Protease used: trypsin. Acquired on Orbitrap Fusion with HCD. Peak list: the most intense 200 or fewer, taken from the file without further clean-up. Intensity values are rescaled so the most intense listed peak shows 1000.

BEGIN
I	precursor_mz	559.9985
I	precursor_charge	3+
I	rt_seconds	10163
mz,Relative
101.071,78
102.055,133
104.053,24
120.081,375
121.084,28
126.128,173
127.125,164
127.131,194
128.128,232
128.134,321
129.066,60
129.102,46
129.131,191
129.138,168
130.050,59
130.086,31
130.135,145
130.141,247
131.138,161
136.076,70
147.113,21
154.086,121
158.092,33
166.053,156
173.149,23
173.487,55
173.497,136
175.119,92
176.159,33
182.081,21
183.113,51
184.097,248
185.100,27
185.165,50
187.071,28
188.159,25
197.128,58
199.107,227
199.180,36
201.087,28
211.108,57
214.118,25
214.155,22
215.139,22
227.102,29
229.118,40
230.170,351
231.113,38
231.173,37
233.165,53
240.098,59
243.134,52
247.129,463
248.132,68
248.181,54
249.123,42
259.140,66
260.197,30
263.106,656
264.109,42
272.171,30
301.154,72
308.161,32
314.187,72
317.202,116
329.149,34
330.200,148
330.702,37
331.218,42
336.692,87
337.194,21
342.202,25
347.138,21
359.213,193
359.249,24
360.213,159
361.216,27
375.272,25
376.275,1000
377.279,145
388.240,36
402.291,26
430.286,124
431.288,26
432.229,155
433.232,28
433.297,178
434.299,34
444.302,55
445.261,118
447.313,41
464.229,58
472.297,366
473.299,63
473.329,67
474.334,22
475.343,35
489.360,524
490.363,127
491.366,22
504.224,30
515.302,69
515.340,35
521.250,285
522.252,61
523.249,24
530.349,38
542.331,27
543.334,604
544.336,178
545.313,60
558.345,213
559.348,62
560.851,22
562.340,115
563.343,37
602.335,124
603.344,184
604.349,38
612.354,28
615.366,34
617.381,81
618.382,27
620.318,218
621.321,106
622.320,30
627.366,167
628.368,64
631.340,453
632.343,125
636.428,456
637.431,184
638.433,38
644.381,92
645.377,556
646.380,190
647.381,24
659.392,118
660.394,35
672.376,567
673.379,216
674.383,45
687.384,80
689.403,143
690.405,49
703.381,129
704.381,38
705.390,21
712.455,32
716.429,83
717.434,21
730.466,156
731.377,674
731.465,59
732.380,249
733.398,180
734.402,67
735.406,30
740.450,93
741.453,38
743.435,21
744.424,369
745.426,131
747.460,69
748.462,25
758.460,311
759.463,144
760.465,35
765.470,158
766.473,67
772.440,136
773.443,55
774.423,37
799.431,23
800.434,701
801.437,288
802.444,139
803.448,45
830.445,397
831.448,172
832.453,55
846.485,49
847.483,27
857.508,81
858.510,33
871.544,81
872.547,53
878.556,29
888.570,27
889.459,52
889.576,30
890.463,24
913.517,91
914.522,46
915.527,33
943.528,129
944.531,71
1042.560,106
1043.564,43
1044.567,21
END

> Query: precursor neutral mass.
Multiplying (m/z − 1.00728) by 3 gives a neutral mass of 1676.974 Da.

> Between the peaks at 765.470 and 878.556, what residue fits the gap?
The peaks are 113.086 apart, matching leucine or isoleucine (L/I) with residue mass 113.084.

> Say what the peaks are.
y1 +K(tmt)	376.275
y2 +I	489.360
y3 +F	636.428
y4 +E	765.470
y5 +L	878.556
b1 +(tmt)-E	359.213
b2 +L	472.297
b3 +A	543.334
b4 +E	672.376
b5 +Q	800.434
b6 +L	913.517
b7 +E	1042.560
y1-NH3	359.249
y4-H2O	747.460
a1	331.218
a2	444.302
a3	515.340
a4	644.381
a5	772.440
imm. Q	101.071
imm. E	102.055
imm. F	120.081
intact tag	230.170
reporter ion	126.128
reporter ion	127.125
reporter ion	127.131
reporter ion	128.128
reporter ion	128.134
reporter ion	129.131
reporter ion	129.138
reporter ion	130.135
reporter ion	130.141
reporter ion	131.138
imm. F M+1	121.084
intact tag M+1	231.173
y1 M+1	377.279
b2 M+1	473.299
y2 M+1	490.363
y2 M+2	491.366
b3 M+1	544.336
y3 M+1	637.431
y3 M+2	638.433
b4 M+1	673.379
b4 M+2	674.383
y4-H2O M+1	748.462
y4 M+1	766.473
a5 M+1	773.443
b5 M+1	801.437
b5 M+2	802.444
b5 M+3	803.448
b6 M+1	914.522
b6 M+2	915.527
b7 M+1	1043.564
b7 M+2	1044.567

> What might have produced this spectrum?
(tmt)-ELAEQLEFIK(tmt), probability 99%

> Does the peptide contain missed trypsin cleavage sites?
No missed cleavages.

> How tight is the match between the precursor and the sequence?
Theoretical m/z 559.9991; mass error -1.1 ppm.

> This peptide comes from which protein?
Laminin subunit beta-1 (A0A8D1QYF3), residues 1395 to 1404 (not unique: other genes encoding it, 38).

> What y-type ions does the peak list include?
y1, y2, y3, y4 and y5.